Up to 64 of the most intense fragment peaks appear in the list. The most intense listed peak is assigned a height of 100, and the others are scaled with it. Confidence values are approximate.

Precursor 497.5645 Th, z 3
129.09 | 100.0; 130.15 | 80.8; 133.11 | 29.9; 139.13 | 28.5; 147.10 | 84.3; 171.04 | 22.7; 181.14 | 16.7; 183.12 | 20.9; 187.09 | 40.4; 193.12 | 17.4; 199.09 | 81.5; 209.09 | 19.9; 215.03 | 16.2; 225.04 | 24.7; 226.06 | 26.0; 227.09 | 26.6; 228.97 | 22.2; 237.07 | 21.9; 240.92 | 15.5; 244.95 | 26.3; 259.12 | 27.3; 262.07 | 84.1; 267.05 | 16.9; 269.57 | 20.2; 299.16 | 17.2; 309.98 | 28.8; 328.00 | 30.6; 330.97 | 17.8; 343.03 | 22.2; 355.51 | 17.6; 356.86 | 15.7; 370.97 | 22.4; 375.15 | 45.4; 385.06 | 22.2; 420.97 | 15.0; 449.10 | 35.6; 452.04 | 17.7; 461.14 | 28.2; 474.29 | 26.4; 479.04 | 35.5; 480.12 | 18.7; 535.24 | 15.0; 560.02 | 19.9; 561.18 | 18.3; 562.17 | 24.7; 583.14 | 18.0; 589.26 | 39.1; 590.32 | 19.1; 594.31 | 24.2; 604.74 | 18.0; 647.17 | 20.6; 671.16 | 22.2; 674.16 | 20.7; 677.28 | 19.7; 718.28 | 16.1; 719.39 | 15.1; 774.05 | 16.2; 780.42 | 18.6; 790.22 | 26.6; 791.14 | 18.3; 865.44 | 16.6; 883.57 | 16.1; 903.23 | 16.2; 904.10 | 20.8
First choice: ESQEPSDALAQGMK [0.70] / another sequence or form [0.30]
Measured neutral mass: 1489.672 Da
What each peak is:
y1	147.10
y6	647.17
y7	718.28
b4	474.29
b9++	479.04
y1-H2O	129.09
b2-H2O	199.09

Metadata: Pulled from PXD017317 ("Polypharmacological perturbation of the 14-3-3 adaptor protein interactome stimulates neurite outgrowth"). The sample originates from Rattus norvegicus. Digestion protease: trypsin. The peptides were measured on Orbitrap Fusion. MS2 resolution: low (0.5 m/z tolerance).